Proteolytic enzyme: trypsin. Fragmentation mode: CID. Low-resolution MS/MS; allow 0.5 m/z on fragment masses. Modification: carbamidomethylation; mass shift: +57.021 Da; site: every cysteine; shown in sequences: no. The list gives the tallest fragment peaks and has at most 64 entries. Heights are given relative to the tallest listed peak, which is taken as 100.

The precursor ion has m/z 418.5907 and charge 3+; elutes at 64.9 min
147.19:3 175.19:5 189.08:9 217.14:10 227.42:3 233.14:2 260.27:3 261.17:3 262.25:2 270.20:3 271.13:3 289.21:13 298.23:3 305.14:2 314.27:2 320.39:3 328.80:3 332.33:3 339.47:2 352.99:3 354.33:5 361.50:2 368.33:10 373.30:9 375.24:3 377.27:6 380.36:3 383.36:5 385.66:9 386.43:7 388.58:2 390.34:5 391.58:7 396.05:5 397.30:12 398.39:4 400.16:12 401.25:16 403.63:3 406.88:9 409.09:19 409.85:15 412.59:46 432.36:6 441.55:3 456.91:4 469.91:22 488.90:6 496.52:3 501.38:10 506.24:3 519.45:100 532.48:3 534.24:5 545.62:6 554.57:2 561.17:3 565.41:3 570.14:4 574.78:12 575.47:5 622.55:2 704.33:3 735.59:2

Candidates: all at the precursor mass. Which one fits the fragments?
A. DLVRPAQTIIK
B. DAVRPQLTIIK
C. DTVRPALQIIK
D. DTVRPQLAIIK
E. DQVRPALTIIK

(C)

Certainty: 0.99
Peaks accounted for: 519.45 (y9++); 412.59 (parent-H2O+++); 469.91 (y8++); 368.33 (b7-H2O++); 501.38 (y4); 217.14 (b2); 373.30 (y3); 189.08 (a2); 260.27 (y2); 147.19 (y1)